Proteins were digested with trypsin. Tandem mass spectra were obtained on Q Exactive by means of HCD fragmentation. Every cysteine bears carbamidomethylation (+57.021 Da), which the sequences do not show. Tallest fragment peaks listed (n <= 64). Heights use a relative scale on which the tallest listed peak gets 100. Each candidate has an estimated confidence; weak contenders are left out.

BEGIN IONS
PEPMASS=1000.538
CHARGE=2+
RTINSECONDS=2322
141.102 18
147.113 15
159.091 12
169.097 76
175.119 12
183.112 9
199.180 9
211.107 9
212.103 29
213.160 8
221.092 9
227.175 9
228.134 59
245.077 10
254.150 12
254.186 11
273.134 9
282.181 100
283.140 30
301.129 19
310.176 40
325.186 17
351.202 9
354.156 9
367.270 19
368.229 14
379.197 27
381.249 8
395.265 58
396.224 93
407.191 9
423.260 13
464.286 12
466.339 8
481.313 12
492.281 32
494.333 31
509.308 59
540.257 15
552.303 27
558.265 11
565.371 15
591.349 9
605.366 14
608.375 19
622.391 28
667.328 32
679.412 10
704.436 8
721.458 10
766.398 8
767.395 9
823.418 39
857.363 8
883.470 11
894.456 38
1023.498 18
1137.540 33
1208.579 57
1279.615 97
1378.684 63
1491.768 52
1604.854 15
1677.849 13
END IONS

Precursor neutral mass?
1999.061 Da; that is (m/z − 1.00728) times 2.

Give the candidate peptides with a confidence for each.
INPAILVAANEAGVDEIYK 98%

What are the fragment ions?
147.113 → y1
310.176 → y2
423.260 → y3
552.303 → y4
667.328 → y5
766.398 → y6
823.418 → y7
894.456 → y8
1023.498 → y9
1137.540 → y10
1208.579 → y11
1279.615 → y12
1378.684 → y13
1491.768 → y14
1604.854 → y15
228.134 → b2
325.186 → b3
396.224 → b4
509.308 → b5
622.391 → b6
721.458 → b7
211.107 → b2-NH3
379.197 → b4-NH3
492.281 → b5-NH3
605.366 → b6-NH3
704.436 → b7-NH3
368.229 → a4
481.313 → a5
141.102 → internal-PA-CO
169.097 → internal-PA
199.180 → internal-IL-CO
212.103 → internal-NP
213.160 → internal-LV
227.175 → internal-IL
245.077 → internal-DE
282.181 → internal-PAI
283.140 → internal-NPA
395.265 → internal-PAIL
494.333 → internal-PAILV
565.371 → internal-PAILVA

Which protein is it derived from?
Histidinol dehydrogenase (hisD, A3DJF1, Acetivibrio thermocellus), residues 169 to 187.

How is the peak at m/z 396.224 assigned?
m/z 396.224 is labelled b4, which refers to the first 4 residues (INPA), charge 1+.

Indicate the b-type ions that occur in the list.
b2, b3, b4, b5, b6 and b7.